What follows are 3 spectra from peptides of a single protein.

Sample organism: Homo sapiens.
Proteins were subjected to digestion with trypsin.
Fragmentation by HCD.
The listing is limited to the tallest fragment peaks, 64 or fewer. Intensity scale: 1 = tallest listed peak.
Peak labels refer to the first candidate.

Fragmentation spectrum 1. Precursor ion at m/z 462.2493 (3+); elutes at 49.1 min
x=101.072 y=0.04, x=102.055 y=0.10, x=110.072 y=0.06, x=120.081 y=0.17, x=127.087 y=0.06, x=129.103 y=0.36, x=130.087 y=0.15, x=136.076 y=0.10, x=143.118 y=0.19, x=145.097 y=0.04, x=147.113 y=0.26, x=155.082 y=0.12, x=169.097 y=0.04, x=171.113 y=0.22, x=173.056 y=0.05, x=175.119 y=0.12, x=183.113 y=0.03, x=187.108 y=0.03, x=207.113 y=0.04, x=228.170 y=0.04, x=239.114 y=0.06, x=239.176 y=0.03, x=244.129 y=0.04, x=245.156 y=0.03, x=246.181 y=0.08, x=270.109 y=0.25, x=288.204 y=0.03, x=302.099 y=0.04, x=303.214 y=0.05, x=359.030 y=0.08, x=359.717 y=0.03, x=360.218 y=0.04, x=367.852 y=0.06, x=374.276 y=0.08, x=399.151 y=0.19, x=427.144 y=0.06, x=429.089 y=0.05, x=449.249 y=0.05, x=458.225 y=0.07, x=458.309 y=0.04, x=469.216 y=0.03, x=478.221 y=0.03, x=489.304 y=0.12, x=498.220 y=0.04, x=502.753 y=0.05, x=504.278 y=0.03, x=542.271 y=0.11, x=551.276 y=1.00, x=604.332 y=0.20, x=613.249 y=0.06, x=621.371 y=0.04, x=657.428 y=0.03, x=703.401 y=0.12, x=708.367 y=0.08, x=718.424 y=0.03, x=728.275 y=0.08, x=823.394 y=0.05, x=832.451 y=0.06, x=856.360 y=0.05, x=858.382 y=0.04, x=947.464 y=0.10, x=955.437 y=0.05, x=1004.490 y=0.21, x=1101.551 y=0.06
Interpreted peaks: 102.055 imm(E), 127.087 int. PG-CO, 129.103 y(1)-H2O, 130.087 y(1)-NH3, 143.118 a(2), 147.113 y(1), 155.082 int. PG, 171.113 b(2), 173.056 int. GD, 228.170 y(2)-H2O, 244.129 int. N(deam)K, 245.156 y(4)^2, 246.181 y(2), 270.109 int. PGD, 302.099 int. GDE, 367.852 y(10)^3, 374.276 y(3), 399.151 int. PGDE, 458.225 int. VDN(deam)K, 489.304 y(4), 498.220 int. PGDEV, 502.753 y(9)^2, 542.271 y(10)-H2O^2, 551.276 y(10)^2, 604.332 y(5), 613.249 int. PGDEVD, 703.401 y(6), 832.451 y(7), 947.464 y(8), 1004.490 y(9), 1101.551 y(10)
Leading candidate: LGLPGDEVDN(deam)KVK 99%

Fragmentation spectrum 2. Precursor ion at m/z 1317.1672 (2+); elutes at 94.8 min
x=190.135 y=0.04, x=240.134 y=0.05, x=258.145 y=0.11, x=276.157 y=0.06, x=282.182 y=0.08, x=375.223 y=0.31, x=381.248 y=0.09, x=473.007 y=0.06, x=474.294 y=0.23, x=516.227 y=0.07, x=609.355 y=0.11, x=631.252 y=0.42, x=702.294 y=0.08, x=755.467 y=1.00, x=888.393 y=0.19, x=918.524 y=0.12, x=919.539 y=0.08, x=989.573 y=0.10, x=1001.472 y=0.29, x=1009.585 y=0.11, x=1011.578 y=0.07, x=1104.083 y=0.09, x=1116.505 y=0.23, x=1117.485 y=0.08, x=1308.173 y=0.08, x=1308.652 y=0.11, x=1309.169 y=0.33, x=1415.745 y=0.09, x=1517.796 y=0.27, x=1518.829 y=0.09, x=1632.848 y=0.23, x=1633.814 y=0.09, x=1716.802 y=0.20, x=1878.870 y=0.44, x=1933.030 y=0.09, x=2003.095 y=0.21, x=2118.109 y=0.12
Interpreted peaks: 240.134 b(2)-H2O, 258.145 b(2), 276.157 y(2), 282.182 int. PAL, 375.223 y(3), 381.248 int. PALV, 474.294 y(4), 516.227 b(4), 631.252 b(5), 702.294 b(6), 755.467 y(7), 888.393 b(8), 918.524 y(8), 989.573 y(9), 1001.472 b(9), 1116.505 b(10), 1308.173 precursor-H2O^2, 1308.652 precursor-NH3^2, 1517.796 y(14), 1632.848 y(15), 1878.870 b(17), 2003.095 y(19), 2118.109 y(20)
Leading candidate: KEEEN(deam)ASVIDSAELQAYPALVVEK 99%

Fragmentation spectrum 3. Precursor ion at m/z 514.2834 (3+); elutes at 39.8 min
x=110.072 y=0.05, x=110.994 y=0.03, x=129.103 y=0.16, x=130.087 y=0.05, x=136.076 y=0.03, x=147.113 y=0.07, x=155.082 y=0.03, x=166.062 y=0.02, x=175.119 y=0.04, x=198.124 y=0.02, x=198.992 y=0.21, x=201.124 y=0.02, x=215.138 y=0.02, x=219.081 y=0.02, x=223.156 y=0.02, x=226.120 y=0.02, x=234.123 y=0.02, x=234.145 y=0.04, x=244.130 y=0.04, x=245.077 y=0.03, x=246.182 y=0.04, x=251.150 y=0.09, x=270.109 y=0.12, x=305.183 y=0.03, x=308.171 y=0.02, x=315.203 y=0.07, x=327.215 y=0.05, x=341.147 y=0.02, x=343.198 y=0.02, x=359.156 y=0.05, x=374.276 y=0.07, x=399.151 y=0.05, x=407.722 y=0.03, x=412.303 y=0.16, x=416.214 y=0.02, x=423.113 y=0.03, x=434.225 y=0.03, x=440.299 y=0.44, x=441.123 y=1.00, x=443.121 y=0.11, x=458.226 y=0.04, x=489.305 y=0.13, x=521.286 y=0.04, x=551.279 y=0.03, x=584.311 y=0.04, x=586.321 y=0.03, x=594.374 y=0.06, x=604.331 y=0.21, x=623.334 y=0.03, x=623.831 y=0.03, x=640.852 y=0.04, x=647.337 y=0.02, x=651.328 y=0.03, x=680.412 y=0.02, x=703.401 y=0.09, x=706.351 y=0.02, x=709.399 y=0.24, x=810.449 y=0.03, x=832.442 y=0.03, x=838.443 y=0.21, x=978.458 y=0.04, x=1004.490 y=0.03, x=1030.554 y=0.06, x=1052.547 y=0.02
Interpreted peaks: 129.103 y(1)-H2O, 130.087 y(1)-NH3, 147.113 y(1), 246.182 y(2), 270.109 int. PGD, 327.215 b(3), 343.198 y(6)-H2O^2, 359.156 int. DN(deam)K, 374.276 y(3), 399.151 int. PGDE, 407.722 y(7)-H2O^2, 412.303 a(4), 440.299 b(4), 458.226 int. VDN(deam)K, 489.305 y(4), 551.279 y(10)^2, 586.321 y(5)-H2O, 594.374 b(6), 604.331 y(5), 703.401 y(6), 709.399 b(7), 810.449 a(8), 832.442 y(7), 838.443 b(8), 1004.490 y(9), 1052.547 b(10)
Leading candidate: RLGLPGDEVDN(deam)KVK 99%

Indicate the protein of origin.
DNA-dependent protein kinase catalytic subunit (PRKDC, P78527).